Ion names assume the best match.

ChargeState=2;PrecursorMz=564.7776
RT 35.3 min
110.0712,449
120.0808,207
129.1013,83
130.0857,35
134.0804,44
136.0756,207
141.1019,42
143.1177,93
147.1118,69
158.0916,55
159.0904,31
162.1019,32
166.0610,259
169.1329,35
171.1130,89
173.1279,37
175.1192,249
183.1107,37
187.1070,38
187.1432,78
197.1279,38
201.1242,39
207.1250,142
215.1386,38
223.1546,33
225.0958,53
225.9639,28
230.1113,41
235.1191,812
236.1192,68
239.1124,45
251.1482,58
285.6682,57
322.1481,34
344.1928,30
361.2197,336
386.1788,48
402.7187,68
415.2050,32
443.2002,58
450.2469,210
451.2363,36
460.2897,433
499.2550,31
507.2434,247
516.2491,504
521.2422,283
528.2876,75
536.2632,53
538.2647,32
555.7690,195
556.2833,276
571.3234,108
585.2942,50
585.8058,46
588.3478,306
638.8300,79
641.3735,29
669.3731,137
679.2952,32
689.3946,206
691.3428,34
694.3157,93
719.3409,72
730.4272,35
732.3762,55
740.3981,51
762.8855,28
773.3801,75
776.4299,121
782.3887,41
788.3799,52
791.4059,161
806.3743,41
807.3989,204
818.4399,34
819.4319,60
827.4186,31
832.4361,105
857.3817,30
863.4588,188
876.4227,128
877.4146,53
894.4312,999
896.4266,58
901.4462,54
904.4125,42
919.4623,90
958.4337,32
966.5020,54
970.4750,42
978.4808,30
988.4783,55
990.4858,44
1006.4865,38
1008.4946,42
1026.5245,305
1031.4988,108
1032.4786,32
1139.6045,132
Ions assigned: 175.12 y1, 450.25 y3, 694.32 y5, 807.40 y6, 894.43 y7, 1031.50 y8, 516.25 y8++, 235.12 b2, 322.15 b3, 158.09 y1-NH3, 876.42 y7-H2O, 507.24 y8-H2O++, 207.13 a2, 555.77 prec-H2O++, 173.13 SL-CO internal, 201.12 SL internal, 110.07 imm(H), 120.08 imm(F)
Call: PHSLEDFQR, 99%
PTMs: none | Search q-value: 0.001 | Observed mass: 1127.541 Da | Cleavage: one end was not made by the enzyme

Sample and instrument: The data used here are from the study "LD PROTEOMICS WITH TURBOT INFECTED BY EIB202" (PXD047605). In terms of species, the sample is from Scophthalmus maximus. Sample details: material: liver lipid droplets; time: 48 hours post-injection; treatment: PBS injection (control). The digesting enzyme was trypsin. Instrument: Q Exactive HF, HCD.